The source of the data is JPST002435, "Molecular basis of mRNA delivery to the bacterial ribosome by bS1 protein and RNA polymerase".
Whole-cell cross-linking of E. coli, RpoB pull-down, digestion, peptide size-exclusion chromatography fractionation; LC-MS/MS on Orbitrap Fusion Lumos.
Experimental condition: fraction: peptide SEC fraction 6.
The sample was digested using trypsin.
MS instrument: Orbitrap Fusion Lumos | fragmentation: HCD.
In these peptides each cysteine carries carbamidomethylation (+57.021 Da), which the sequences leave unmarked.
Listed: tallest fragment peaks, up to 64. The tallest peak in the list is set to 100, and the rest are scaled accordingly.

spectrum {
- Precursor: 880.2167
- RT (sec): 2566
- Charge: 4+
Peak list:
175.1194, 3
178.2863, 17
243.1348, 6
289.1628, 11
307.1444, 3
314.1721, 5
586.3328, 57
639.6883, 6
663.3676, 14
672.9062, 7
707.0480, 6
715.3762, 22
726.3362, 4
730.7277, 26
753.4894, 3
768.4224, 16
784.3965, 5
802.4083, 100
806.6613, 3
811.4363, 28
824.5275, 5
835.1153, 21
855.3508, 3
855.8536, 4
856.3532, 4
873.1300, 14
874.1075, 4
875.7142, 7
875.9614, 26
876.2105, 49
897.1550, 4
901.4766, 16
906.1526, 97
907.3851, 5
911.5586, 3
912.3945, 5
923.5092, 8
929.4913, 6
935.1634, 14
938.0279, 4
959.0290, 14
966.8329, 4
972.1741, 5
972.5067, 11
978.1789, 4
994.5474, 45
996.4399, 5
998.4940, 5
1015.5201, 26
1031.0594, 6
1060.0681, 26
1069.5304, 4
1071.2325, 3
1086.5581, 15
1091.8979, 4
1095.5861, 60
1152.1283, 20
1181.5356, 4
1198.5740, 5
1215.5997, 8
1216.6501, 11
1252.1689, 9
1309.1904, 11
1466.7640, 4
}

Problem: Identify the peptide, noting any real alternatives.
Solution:
1. KVAEVILASPDNAIHSSIAAMALEANVSEPTVNR (prob. 99%)

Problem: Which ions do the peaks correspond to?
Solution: {"175.1194": "y1", "289.1628": "y2", "586.3328": "y5", "715.3762": "y6", "802.4083": "y7", "901.4766": "y8", "1015.5201": "y9", "1086.5581": "y10", "1215.5997": "y11", "753.4894": "b7", "824.5275": "b8", "911.5586": "b9", "923.5092": "b18^2+", "959.0290": "b19^2+", "639.6883": "b19^3+", "994.5474": "b20^2+", "663.3676": "b20^3+", "1060.0681": "b21^2+", "707.0480": "b21^3+", "1095.5861": "b22^2+", "730.7277": "b22^3+", "1152.1283": "b23^2+", "768.4224": "b23^3+", "1216.6501": "b24^2+", "811.4363": "b24^3+", "1252.1689": "b25^2+", "835.1153": "b25^3+", "1309.1904": "b26^2+", "873.1300": "b26^3+", "906.1526": "b27^3+", "935.1634": "b28^3+", "1466.7640": "b29^2+", "978.1789": "b29^3+", "784.3965": "y7-H2O", "998.4940": "y9-NH3", "1069.5304": "y10-NH3", "1198.5740": "y11-NH3", "875.7142": "parent-H2O^4+", "875.9614": "parent-NH3^4+", "243.1348": "int LE", "314.1721": "int ALE", "876.2105": "parent-NH3^4+ M+1"}

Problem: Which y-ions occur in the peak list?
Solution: y1, y2, y5, y6, y7, y8, y9, y10 and y11.

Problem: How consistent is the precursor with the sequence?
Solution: Taking 880.2134 as the calculated m/z, the error equals +3.7 ppm.

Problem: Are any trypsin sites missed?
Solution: 1, after K1.

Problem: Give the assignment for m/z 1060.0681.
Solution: That peak, m/z 1060.0681, is b21^2+: the first 21 residues (KVAEVILASPDNAIHSSIAAM), charge 2+.